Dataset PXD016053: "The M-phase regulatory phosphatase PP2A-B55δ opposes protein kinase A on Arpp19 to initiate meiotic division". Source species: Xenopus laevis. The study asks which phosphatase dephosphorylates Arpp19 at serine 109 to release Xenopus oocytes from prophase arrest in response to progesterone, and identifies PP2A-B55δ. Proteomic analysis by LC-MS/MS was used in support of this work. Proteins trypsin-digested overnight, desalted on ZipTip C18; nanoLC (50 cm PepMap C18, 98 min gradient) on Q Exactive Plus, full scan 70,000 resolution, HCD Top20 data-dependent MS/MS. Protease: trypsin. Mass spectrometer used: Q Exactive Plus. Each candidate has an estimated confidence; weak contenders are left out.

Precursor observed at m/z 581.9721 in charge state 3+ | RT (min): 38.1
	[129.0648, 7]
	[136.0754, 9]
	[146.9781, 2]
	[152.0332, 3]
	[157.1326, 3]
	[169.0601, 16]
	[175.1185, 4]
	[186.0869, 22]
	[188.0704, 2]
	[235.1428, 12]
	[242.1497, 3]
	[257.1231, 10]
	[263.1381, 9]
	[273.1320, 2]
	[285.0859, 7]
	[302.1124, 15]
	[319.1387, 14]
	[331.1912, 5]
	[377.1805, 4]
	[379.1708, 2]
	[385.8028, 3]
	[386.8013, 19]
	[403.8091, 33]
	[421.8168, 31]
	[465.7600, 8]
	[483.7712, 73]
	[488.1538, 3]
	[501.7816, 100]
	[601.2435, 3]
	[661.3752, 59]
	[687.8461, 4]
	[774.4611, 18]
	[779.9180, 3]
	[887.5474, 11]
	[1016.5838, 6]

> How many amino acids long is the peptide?
15 residues in total.

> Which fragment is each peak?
{"b2-NH3": 169.06, "y1": 175.12, "b2": 186.09, "b3": 257.12, "y5^2": 331.19, "y5": 661.38, "y11^2": 687.85, "y6": 774.46, "y13^2": 779.92, "y7": 887.55, "y8": 1016.58}

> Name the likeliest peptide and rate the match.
{"GQALDNEEIIPFNKR": 0.99}

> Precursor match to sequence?
The computed m/z is 581.9723; the error is therefore -0.4 ppm.

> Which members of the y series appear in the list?
y1, y5, y6, y7, y8, y11 and y13.

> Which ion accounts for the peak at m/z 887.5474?
The peak at m/z 887.5474 comes from y7, that is, the last 7 residues (IIPFNKR), charge 1+.

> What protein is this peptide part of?
Rab proteins geranylgeranyltransferase component A (chm.S, A0A974C4W8), residues 76 to 90 (shared; other genes: 3).